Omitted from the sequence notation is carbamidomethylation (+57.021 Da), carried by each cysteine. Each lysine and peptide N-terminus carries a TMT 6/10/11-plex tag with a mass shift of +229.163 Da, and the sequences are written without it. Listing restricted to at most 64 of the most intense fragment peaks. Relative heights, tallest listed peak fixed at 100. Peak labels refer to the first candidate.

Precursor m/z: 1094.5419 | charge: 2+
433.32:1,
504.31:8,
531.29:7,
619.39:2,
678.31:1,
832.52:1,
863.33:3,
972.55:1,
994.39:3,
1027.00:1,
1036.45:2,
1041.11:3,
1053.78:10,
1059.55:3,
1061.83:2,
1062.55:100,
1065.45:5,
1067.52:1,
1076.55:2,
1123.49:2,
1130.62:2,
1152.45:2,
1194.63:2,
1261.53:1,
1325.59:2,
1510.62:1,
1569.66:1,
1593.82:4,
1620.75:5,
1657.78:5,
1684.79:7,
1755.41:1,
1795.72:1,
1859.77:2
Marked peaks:
  433.32 y2 +GK
  504.31 y3 +A
  619.39 y4 +D
  832.52 y6 +NV
  1194.63 y10
  1657.78 y14
  531.29 b3 +VSD
  678.31 b4 +F
  863.33 b6 +GQ
  994.39 b7 +M
  1065.45 b8 +A
  1152.45 b9 +S
  1569.66 b13
  1684.79 b14 +D
  1795.72 b16-NH3
Best candidate: VSDFGQMASGM[Oxidation]NVDAGK, probability 0.99
Modified residues: oxidation on M11
Chemical formula: C86[13C]8H152N22[15N]2O31S2
Backbone bonds with an ion: 10 of 16
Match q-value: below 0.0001
Taxon: Mus musculus

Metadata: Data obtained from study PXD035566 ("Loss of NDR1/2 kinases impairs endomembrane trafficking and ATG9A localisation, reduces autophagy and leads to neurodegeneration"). Species sampled: Mus musculus. Recorded for this sample: strain: C57BL/6J background; material: hippocampus; time: postnatal day 20; extract: total proteome (phospho-enrichment flow-through), high-pH reversed-phase fraction; tmt mix: 5 control and 5 Ndr1/2 double knockout hippocampi; fraction: high-pH fraction 4. Enzymatic digestion was performed using trypsin. Which instrument and fragmentation? Orbitrap Eclipse and CID. The fragment scans are low resolution (about ±0.5 m/z).